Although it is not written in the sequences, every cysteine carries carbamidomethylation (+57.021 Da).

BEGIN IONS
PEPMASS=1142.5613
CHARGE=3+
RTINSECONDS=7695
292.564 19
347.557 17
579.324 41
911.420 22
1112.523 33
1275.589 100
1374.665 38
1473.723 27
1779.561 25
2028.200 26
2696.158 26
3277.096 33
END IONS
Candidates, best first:
#1 NLESAQWELGIEPTNQAAVVYTTESDGSFLR (confidence 0.60)
#2 anything else (confidence 0.40)
Peak identities: 579.324 is y5+ | 1112.523 is y10+ | 1275.589 is y11+ | 1374.665 is y12+ | 1473.723 is y13+

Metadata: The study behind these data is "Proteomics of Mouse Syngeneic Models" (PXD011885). Sample: Mus musculus. Sample details: strain: F9; tumor type: teratocarcinoma; extract: membrane-enriched fraction. Proteins were proteolysed with trypsin. Spectra from Q Exactive, fragmentation method HCD.